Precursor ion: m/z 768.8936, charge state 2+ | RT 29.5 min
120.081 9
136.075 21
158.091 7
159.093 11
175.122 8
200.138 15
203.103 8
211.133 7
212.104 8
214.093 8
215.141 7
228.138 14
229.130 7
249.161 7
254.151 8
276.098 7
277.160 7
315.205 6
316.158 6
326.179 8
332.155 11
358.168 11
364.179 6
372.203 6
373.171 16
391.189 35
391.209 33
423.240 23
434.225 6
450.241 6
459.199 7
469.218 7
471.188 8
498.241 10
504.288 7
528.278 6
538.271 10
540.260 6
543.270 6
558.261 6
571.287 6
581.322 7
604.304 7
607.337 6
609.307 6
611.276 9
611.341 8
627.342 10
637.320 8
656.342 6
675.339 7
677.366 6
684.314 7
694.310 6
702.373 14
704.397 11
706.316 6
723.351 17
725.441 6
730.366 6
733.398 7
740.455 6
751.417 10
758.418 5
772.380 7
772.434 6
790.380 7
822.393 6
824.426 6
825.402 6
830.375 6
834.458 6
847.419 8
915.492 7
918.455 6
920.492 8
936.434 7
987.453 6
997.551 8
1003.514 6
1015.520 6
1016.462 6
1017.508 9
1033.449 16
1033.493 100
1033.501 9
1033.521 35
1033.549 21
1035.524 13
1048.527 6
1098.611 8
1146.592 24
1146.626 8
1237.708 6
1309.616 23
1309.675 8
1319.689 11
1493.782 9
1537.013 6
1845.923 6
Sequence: NLYLPNVNADTFR
Conf.: 0.99
Chemical formula: C69H105N19O21 | Calculated mass: 1535.7732 Da | Intensity explained: 25% | Precursor neutral mass: 1535.773 Da
Fragment matches: 120.08 is imm(F), 136.08 is imm(Y), 158.09 is y1-NH3, 175.12 is y1, 200.14 is a2, 228.14 is b2, 391.21 is b3, 423.24 is y3, 504.29 is b4, 538.27 is y4, 609.31 is y5, 706.32 is y6-NH3, 723.35 is y6, 918.46 is y8-H2O, 1015.52 is y9-H2O, 1033.52 is y9, 1146.59 is y10, 1309.68 is y11

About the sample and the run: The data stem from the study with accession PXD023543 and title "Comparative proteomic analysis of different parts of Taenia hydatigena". The biological source of the sample is Taenia hydatigena. Digestion protease: trypsin. Recorded on TripleTOF 5600.